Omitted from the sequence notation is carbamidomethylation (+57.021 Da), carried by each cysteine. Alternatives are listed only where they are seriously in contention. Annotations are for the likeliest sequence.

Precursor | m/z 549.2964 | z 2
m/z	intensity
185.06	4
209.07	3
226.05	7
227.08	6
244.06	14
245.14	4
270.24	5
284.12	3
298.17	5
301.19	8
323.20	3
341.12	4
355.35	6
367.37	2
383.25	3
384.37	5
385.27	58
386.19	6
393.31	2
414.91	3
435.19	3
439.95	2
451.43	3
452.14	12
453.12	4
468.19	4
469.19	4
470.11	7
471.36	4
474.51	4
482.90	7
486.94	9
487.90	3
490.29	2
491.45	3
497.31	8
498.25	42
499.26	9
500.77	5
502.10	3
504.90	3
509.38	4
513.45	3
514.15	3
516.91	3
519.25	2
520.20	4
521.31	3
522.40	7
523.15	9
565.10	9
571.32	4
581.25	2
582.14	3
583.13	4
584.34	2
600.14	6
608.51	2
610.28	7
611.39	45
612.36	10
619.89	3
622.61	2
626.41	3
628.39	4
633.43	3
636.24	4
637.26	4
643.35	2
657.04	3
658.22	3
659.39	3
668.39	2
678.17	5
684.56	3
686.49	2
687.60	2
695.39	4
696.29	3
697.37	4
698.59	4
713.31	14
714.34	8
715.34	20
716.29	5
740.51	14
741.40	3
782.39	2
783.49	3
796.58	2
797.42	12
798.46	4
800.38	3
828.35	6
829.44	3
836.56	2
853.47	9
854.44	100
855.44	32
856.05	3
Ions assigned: 185.06 is y(1), 298.17 is y(2), 385.27 is y(3), 498.25 is y(4), 611.39 is y(5), 740.51 is y(6), 797.42 is y(7), 854.44 is y(8), 244.06 is b(2), 301.19 is b(3), 600.14 is b(6), 713.31 is b(7), 800.38 is b(8), 226.05 is b(2)-H2O, 284.12 is b(3)-NH3, 341.12 is b(4)-NH3, 470.11 is b(5)-NH3, 386.19 is y(3) isotope, 499.26 is y(4) isotope, 612.36 is y(5) isotope, 714.34 is b(7) isotope, 741.40 is y(6) isotope, 798.46 is y(7) isotope, 855.44 is y(8) isotope
Ranking:
1. DQGGELLSLR(+10.01)	secure, 99%
Modifications: a heavy SILAC label on R10 | Formula: C39[13C]6H78N10[15N]4O17 | Calculated mass: 1096.5752 Da | Backbone bonds with an ion: 8 of 9 | Order not fixed by the main ion series: D1-Q2

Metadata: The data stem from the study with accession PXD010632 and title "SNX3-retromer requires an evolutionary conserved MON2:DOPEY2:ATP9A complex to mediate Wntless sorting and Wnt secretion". The sample was taken from Homo sapiens. Conditions of this sample: strain: RPE-1; material: cell lysate; extract: GFP nanotrap immunoprecipitation; silac channels: GFP (light), GFP-SNX3 (medium), GFP-SNX12 (heavy). Digestion protease: trypsin. Instrument: LTQ Orbitrap Velos, CID. Fragments were measured at unit resolution, so match them within 0.5 m/z.